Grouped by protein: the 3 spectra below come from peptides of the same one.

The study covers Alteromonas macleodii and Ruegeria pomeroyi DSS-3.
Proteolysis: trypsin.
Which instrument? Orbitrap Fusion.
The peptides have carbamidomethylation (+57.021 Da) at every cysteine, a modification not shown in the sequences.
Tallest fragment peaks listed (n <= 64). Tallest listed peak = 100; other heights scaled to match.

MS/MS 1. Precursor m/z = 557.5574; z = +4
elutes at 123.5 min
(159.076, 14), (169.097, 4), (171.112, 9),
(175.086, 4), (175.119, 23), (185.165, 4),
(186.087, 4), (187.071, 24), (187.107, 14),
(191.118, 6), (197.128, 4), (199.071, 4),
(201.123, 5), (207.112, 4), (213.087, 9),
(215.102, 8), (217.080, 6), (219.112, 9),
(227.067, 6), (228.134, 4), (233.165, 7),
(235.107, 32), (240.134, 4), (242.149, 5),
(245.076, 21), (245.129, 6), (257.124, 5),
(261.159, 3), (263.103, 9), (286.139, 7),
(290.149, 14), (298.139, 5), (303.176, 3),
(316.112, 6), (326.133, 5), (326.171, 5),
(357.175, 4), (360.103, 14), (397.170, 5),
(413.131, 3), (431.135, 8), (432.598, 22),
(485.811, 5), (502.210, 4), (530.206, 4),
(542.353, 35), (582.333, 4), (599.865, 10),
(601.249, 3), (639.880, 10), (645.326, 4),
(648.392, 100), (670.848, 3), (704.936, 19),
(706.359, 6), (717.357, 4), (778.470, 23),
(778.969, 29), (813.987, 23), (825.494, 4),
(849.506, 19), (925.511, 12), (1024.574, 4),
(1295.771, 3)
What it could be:
#1 ADEDVAAFLPDLKEVVALRR 99%
Explained peaks: 648.392 [y11++] | 542.353 [y9++] | 778.969 [y13++ isotope] | 187.071 [b2+] | 778.470 [y13++] | 175.119 [y1+] | 813.987 [y14++] | 432.598 [y11+++] | 245.076 [internal DE] | 849.506 [y15++] | 704.936 [y12++] | 360.103 [internal DED] | 159.076 [a2+] | 187.107 [internal DV-CO] | 290.149 [internal AAF] | 599.865 [y10++] | 639.880 [y11-NH3++] | 213.087 [internal PD] | 219.112 [internal AF] | 171.112 [internal VA] | 431.135 [b4+] | 215.102 [internal DV] | 233.165 [internal FL-CO] | 286.139 [internal DVA] | 217.080 [internal DE-CO] | 227.067 [internal DE-H2O] | 191.118 [internal AF-CO] | 316.112 [b3+] | 485.811 [y8++] | 326.171 [internal LPD] | 242.149 [internal VAA] | 530.206 [b5+] | 825.494 [y7-NH3+] | 357.175 [internal DVAA] | 502.210 [a5+] | 261.159 [internal FL] | 413.131 [b4-H2O+] | 601.249 [b6+] | 1295.771 [y11+]

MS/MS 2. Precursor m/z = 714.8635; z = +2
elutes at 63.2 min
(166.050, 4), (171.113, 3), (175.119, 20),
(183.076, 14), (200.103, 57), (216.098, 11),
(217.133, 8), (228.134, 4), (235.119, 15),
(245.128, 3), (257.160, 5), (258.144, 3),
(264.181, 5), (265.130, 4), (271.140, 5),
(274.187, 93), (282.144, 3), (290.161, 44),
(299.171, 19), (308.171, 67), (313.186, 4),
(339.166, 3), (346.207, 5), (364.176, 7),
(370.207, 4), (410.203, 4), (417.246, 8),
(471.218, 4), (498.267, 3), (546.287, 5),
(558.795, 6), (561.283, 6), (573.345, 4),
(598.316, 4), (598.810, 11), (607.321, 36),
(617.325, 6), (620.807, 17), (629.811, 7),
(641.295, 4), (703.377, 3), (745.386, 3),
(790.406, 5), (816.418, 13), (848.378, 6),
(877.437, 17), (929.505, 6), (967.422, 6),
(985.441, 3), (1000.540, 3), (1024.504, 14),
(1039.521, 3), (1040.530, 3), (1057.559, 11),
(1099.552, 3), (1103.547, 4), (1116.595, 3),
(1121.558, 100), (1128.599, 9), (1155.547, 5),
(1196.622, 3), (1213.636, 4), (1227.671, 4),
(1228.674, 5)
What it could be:
#1 AVHPFSSGSGLDVR 99%
Explained peaks: 1121.558 [y11+] | 274.187 [y2+] | 308.171 [b3+] | 290.161 [b3-H2O+] | 175.119 [y1+] | 620.807 [y12-H2O++] | 877.437 [y9+] | 235.119 [internal HP] | 1024.504 [y10+] | 217.133 [internal PF-CO] | 629.811 [y12++] | 561.283 [y11++] | 790.406 [y8+] | 257.160 [y2-NH3+] | 1155.547 [b12+] | 1103.547 [y11-H2O+] | 703.377 [y7+] | 245.128 [internal PF] | 258.144 [internal SGL] | 171.113 [b2+]
Another precursor seems to contribute: AQVAGAIAQAEAAQK/2 at m/z 713.89, with 200.103 [b2+] | 299.171 [b3+] | 346.207 [y3+] | 370.207 [b4+] | 417.246 [y4+] | 498.267 [b6+] | 546.287 [y5+] | 617.325 [y6+] | 745.386 [y7+] | 816.418 [y8+] | 929.505 [y9+] | 1000.540 [y10+] | 1057.559 [y11+] | 1128.599 [y12+] | 1227.671 [y13+]

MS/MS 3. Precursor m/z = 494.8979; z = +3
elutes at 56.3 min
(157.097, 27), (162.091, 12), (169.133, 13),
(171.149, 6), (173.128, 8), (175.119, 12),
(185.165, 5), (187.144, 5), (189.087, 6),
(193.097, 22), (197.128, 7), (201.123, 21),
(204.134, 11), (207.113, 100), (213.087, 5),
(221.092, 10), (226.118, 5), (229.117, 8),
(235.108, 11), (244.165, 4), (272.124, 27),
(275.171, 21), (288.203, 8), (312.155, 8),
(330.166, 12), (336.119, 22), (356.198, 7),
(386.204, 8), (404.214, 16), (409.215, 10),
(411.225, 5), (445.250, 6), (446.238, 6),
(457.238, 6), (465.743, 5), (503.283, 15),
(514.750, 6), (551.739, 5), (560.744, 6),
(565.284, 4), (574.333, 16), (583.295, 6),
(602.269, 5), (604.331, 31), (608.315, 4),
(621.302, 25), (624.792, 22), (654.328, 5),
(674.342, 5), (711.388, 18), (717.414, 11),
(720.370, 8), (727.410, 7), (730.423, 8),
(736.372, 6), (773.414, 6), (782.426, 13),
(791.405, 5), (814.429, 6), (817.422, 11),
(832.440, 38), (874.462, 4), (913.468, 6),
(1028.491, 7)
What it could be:
#1 SFGYDMAHGRVDK 99%
Explained peaks: 207.113 [a2+] | 336.119 [internal GYD] | 624.792 [y11++] | 711.388 [y6+] | 574.333 [y5+] | 782.426 [y7+] | 235.108 [b2+] | 1028.491 [y9+] | 356.198 [y6++] | 514.750 [y9++] | 457.238 [y8++] | 913.468 [y8+] | 602.269 [b11-H2O++]
Another precursor seems to contribute: GVDLTVEAGK/2 at m/z 494.77, with 157.097 [b2+] | 204.134 [y2+] | 272.124 [b3+] | 275.171 [y3+] | 404.214 [y4+] | 503.283 [y5+] | 604.331 [y6+] | 717.414 [y7+] | 832.440 [y8+]

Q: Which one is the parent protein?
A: Metal-dependent carboxypeptidase (SPO2053, Q5LRS2, Ruegeria pomeroyi).

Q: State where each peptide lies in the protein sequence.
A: ADEDVAAFLPDLKEVVALRR (115-134), SFGYDMAHGRVDK (209-221), AVHPFSSGSGLDVR (222-235).

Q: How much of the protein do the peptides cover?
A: covered=47; length=489 residues; coverage=10%